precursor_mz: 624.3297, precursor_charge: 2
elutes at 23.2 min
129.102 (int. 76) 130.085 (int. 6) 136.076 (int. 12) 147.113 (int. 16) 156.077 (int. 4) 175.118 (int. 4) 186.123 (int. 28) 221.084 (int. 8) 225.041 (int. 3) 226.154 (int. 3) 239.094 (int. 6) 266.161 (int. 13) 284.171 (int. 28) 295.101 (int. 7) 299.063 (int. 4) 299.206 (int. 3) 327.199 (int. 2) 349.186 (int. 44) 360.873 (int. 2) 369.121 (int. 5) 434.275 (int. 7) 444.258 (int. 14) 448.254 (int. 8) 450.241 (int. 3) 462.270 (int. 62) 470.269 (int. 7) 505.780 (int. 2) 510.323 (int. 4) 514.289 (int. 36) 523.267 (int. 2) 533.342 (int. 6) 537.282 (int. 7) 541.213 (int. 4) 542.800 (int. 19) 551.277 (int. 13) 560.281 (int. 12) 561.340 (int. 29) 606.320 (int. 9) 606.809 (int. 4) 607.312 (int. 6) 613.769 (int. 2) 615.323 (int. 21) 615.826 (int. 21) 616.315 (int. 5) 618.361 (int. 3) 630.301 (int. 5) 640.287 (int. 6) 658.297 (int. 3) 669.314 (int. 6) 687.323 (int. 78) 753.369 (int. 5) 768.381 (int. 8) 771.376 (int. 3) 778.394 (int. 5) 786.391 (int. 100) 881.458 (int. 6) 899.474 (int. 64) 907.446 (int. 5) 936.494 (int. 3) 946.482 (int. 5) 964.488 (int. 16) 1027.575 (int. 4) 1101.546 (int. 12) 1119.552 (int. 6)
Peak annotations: 147.113 = y1+ | 284.171 = y2+ | 470.269 = y4+ | 630.301 = y5+ | 687.323 = y6+ | 786.391 = y7+ | 899.474 = y8+ | 450.241 = y8++ | 1027.575 = y9+ | 514.289 = y9++ | 542.800 = y10++ | 349.186 = b3+ | 462.270 = b4+ | 561.340 = b5+ | 618.361 = b6+ | 778.394 = b7+ | 964.488 = b9+ | 1101.546 = b10+ | 551.277 = b10++ | 129.102 = y1-H2O+ | 130.085 = y1-NH3+ | 266.161 = y2-H2O+ | 669.314 = y6-H2O+ | 768.381 = y7-H2O+ | 881.458 = y8-H2O+ | 505.780 = y9-NH3++ | 444.258 = b4-H2O+ | 946.482 = b9-H2O+ | 434.275 = a4+ | 533.342 = a5+ | 936.494 = a9+ | 615.323 = parent-H2O++ | 186.123 = int. GK | 299.206 = int. GKI | 136.076 = immonium Y | 615.826 = parent-H2O++ M+1
Likeliest peptide: YGKIVGC(cam)SVHK, 0.99
Mods: carbamidomethylation on C7; Elemental formula: C55H90N16O15S; Monoisotopic mass: 1246.6492 Da; Matched intensity: 85%; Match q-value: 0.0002; Measured neutral mass: 1246.645 Da; Residues whose order the peaks leave open: S8-V9

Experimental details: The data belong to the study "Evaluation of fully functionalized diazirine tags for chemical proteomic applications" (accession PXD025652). The sample analysed here came from Homo sapiens. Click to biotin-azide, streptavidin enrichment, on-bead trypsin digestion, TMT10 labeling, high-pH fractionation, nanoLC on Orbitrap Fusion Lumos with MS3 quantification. Proteins were subjected to digestion with trypsin. Fragmentation by HCD; spectra measured on Orbitrap Fusion Lumos.